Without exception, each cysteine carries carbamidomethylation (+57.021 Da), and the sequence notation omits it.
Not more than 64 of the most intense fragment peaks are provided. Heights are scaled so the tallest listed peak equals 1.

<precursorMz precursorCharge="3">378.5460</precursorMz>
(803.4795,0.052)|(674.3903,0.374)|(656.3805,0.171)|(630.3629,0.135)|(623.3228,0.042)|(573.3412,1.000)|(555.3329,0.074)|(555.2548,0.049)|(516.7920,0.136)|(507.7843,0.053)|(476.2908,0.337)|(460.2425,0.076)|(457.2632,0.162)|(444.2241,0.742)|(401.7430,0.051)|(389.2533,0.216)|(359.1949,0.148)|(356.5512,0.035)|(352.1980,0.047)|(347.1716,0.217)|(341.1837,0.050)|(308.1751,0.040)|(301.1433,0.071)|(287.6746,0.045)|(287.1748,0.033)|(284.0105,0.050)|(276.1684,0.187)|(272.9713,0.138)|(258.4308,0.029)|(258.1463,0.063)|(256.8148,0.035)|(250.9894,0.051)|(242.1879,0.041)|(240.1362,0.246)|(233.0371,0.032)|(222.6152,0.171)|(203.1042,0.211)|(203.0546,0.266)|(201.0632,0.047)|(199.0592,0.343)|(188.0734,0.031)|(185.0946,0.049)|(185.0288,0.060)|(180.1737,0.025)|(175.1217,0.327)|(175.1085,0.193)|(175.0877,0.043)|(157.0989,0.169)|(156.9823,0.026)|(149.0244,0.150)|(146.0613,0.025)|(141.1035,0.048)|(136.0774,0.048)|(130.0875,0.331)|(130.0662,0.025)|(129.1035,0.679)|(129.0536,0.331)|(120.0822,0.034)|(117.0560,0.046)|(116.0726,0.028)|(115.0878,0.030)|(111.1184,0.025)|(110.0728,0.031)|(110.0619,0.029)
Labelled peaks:
- y1 +R, 175.12
- y2 +T, 276.17
- y3 +L, 389.25
- y4 +S, 476.29
- y5 +P, 573.34
- y5 2+, 287.17
- y6 +T, 674.39
- y7 2+ +K, 401.74
- y9 2+ +TE, 516.79
- b2 +TT, 203.10
- b4 +EK, 460.24
- y5-H2O, 555.33
- y6-H2O, 656.38
- y8-H2O 2+, 457.26
- y9-H2O 2+, 507.78
- b2-H2O, 185.09
- a2, 175.11
- internal EK-H2O, 240.14
- internal EK, 258.15
- internal TEK-H2O, 341.18
- internal TEK, 359.19
Best match: TTEKTPSLTR
Certainty: secure, 99%
Molecular formula: C47H84N14O18 | Calculated monoisotopic mass: 1132.6088 Da | Mass error: +6.5 ppm | Source protein: E3 ubiquitin-protein ligase XIAP (XIAP, P98170) | Residues whose order the peaks leave open: none

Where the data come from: Sample source (organism): Homo sapiens. The proteins were cleaved with trypsin. Fragmentation used: HCD.